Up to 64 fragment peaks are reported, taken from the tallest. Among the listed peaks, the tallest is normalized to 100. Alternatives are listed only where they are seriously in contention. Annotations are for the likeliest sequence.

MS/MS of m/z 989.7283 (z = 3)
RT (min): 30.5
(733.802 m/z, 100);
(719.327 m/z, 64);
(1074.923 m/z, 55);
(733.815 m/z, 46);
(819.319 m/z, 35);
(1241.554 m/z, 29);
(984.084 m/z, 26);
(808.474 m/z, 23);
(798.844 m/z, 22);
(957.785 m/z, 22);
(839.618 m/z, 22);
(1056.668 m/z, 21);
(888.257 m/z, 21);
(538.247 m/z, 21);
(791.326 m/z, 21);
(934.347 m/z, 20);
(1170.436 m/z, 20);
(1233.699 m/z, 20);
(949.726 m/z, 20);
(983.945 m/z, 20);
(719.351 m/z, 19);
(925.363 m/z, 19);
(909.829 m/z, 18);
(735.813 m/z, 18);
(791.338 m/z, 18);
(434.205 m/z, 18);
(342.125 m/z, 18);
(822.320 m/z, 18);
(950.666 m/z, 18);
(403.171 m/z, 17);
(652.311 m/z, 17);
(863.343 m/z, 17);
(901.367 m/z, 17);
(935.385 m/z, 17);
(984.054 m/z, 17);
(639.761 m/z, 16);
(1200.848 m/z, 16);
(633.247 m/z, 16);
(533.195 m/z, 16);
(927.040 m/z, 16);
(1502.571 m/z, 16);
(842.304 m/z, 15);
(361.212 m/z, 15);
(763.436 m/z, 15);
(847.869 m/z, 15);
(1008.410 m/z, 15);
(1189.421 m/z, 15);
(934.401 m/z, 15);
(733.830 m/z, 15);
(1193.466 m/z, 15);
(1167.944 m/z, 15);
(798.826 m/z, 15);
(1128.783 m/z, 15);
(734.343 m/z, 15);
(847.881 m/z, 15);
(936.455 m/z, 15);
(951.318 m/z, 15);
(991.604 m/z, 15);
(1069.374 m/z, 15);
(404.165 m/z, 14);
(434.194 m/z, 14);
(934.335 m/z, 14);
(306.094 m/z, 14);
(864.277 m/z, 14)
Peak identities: 361.21 [y3]; 403.17 [b4]; 633.25 [b6]; 719.33 [y6]; 733.80 [y12²⁺]; 791.33 [a8]; 819.32 [b8]; 934.35 [b9]; 984.05 [prec-NH3³⁺]; 1008.41 [y16-H2O²⁺]; 1074.92 [y17²⁺]; 1167.94 [y19²⁺]
Possible peptides:
#1 GDMVTEDADPY(+79.97)VQPEDENYENDSVR	probable, 90%
Modified residues: phosphorylation on Y11; Formula: C119H176N31O54PS; Precursor mass error: +6.5 ppm; Share of listed intensity explained: 29%; Bond coverage: 7 of 24; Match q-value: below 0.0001; Taxon: Homo sapiens; Precursor neutral mass: 2966.163 Da; Residues whose order the peaks leave open: G1-V4, T5-E6, D7-A8, P10-Q13, P14-Y19, E20-D22, S23-R25

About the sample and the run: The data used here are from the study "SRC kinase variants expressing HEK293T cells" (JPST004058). Taxon: Homo sapiens. HEK293T cells expressing GFP-fused SRC kinase domain variants were compared with GFP-only control cells. Phosphopeptides were enriched and analysed by phosphoproteomics to study the effects of the variants. Recorded for this sample: strain: HEK293T; material: cell lysate; extract: TiO2 phosphopeptide enrichment. The enzyme used for digestion was trypsin.